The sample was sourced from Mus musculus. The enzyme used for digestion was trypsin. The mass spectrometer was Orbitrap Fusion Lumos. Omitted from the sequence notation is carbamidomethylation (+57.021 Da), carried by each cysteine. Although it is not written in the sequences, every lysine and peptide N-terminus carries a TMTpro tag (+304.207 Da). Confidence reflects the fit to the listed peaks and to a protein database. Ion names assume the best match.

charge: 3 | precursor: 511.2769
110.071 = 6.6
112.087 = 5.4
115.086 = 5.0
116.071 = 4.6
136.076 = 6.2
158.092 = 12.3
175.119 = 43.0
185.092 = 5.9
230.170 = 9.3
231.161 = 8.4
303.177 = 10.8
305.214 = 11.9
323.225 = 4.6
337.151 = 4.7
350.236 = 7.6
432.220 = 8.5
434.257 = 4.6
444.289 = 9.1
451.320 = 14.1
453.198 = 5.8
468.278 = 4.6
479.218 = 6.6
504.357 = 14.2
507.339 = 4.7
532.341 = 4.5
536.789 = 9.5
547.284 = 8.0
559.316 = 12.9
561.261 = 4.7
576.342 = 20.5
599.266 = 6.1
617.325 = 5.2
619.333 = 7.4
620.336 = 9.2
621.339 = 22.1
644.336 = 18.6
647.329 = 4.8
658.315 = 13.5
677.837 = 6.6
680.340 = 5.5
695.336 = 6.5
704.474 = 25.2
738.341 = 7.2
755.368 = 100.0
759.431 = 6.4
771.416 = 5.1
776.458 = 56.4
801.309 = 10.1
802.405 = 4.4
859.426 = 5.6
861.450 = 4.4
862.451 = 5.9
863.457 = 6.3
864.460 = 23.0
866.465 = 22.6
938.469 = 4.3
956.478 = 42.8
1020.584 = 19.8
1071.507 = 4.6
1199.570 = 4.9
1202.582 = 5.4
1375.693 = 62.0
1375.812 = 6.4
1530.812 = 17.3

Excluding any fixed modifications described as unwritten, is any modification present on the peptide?
No modifications to list.

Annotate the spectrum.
[(175.119, "y1 +R"), (547.284, "y5"), (644.336, "y6 +P"), (802.405, "y8 +SA"), (859.426, "y9 +G"), (956.478, "y10 +P"), (1071.507, "y11 +D"), (231.161, "b1^2 +R"), (576.342, "b2 +D"), (536.789, "b8^2"), (158.092, "y1-NH3"), (938.469, "y10-H2O"), (559.316, "b2-NH3"), (112.087, "imm R-NH3"), (305.214, "cleaved tag")]

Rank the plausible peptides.
RDPGSAPSLGDR (very strong, 99%)

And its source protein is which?
DNA polymerase delta catalytic subunit (Pold1, P52431), residues 908 to 919.

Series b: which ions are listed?
b1, b2 and b8.

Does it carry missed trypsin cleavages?
No cut occurred after R1, so the count is 1.